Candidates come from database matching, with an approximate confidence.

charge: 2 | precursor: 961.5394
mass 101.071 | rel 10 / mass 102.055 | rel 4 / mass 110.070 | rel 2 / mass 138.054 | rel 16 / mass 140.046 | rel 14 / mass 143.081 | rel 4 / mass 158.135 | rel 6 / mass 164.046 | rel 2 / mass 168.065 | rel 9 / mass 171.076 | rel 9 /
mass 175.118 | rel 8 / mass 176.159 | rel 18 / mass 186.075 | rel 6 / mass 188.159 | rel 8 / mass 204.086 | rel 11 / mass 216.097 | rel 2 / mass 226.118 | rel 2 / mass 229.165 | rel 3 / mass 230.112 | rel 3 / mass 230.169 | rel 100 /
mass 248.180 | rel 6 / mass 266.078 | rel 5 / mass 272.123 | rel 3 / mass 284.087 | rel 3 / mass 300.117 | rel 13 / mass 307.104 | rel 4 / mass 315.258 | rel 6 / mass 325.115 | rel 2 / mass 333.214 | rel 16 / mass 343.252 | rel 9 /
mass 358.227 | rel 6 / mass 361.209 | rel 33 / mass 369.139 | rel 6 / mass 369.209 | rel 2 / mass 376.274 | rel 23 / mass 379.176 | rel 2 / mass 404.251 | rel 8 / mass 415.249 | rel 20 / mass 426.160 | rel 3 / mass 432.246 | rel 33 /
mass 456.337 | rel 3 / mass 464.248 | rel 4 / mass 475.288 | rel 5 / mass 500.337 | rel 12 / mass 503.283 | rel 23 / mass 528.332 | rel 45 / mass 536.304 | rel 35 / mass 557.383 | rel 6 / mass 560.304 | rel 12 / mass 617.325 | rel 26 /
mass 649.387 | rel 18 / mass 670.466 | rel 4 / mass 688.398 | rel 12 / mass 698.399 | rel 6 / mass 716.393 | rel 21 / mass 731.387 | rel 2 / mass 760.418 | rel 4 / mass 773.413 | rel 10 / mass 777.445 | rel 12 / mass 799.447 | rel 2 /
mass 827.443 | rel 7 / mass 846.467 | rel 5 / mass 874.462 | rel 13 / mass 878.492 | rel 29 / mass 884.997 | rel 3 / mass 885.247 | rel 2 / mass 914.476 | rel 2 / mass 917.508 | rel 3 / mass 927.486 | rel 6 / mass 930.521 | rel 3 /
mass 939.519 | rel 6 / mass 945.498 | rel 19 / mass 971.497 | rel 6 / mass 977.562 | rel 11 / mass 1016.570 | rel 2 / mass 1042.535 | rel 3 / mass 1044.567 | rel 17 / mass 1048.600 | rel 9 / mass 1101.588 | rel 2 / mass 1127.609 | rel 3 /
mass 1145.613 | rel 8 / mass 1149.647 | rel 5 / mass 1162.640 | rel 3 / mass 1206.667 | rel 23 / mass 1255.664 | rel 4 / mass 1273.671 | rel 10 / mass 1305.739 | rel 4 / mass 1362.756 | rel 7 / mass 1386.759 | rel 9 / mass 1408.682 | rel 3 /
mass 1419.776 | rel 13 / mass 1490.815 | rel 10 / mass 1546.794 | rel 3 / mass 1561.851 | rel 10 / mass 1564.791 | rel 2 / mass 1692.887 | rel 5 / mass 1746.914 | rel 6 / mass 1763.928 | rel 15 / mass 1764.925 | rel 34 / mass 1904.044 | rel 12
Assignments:
y1: 376.27
y2: 536.30
y3: 649.39
y4: 777.45
y5: 878.49
y6: 977.56
y7: 1048.60
y8: 1149.65
y9: 1206.67
y10: 1305.74
y11: 1362.76
y12: 1419.78
y13: 1490.82
y14: 1561.85
b1: 361.21
b2: 432.25
b3: 503.28
b4: 560.30
b5: 617.33
b6: 716.39
b7: 773.41
b8: 874.46
b9: 945.50
b10: 1044.57
b11: 1145.61
b12: 1273.67
b13: 1386.76
b14: 1546.79
y4-NH3: 760.42
b9-H2O: 927.49
b11-H2O: 1127.61
b12-H2O: 1255.66
a1: 333.21
a2: 404.25
a3: 475.29
a6: 688.40
a8: 846.47
a9: 917.51
a10: 1016.57
int. AA: 143.08
int. TQ: 230.11
imm. Q: 101.07
intact tag: 230.17
Candidate peptides:
1) (tmt)-MAAGGVGTAVTQIC(cam)K(tmt) - 99%
PTMs: a TMT 6/10/11-plex tag on the N-terminus, carbamidomethylation on C14 and a TMT 6/10/11-plex tag on K15
Calculated mass: 1921.0531 Da
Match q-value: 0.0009
Protein match: Enoyl reductase (ER) domain-containing protein (NEMVEDRAFT_v1g86996, A7RMP3)
Position in protein: 185-199
Taxon: Nematostella vectensis
Peptide ends: one end was not made by the enzyme
Residues whose order the peaks leave open: none

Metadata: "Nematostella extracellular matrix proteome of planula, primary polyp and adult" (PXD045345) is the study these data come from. Organism(s): Nematostella vectensis. Experimental condition: material: decellularized mesoglea (extracellular matrix). The peptides result from digestion with trypsin. The measurements were made on Q Exactive.